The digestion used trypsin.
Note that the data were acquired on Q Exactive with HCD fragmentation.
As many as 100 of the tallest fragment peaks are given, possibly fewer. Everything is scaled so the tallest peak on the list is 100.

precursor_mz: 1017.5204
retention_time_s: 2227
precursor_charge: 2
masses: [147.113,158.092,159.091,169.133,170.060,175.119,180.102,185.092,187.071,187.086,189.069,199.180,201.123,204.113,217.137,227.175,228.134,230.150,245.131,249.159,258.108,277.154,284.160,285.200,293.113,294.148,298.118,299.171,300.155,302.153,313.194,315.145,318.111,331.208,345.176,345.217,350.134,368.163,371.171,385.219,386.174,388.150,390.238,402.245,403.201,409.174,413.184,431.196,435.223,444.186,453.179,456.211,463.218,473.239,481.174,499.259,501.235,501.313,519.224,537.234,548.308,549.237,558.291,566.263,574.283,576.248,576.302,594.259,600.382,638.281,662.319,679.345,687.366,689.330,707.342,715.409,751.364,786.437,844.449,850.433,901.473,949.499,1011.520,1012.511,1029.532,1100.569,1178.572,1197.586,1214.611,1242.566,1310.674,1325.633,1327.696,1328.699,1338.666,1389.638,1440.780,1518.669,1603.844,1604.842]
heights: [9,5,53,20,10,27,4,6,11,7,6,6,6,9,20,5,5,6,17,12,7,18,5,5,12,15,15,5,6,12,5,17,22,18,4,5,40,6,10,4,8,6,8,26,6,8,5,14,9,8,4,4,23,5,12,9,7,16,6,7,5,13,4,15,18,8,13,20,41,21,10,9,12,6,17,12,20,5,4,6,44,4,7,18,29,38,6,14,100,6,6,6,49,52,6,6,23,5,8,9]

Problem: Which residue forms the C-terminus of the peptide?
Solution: Residue: arginine (R).

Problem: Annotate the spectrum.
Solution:
175.119 → y1
331.208 → y3
402.245 → y4
501.313 → y5
600.382 → y6
715.409 → y7
844.449 → y8
901.473 → y9
1029.532 → y10
1100.569 → y11
1214.611 → y12
1327.696 → y13
1440.780 → y14
1603.844 → y15
245.131 → b2
302.153 → b3
431.196 → b4
594.259 → b5
707.342 → b6
158.092 → y1-NH3
385.219 → y4-NH3
1011.520 → y10-H2O
1012.511 → y10-NH3
1197.586 → y12-NH3
1310.674 → y13-NH3
413.184 → b4-H2O
576.248 → b5-H2O
689.330 → b6-H2O
217.137 → a2
403.201 → a4
566.263 → a5
679.345 → a6
187.071 → internal GE
189.069 → internal MG
199.180 → internal LI-CO
227.175 → internal LI
228.134 → internal IN
249.159 → internal YL-CO
277.154 → internal YL
293.113 → internal EY
299.171 → internal INA
318.111 → internal MGE
350.134 → internal GEY
390.238 → internal YLI
463.218 → internal GEYL
481.174 → internal MGEY
1328.699 → y13 13C
1604.842 → y15 13C

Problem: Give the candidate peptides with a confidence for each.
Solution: LMGEYLINAQGEDVVAGVR 99%

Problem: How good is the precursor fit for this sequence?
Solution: The m/z calculates to 1017.5199, so the error is +0.5 ppm.

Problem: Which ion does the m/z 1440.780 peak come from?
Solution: The peak at m/z 1440.780 comes from y14, that is, the last 14 residues (LINAQGEDVVAGVR), charge 1+.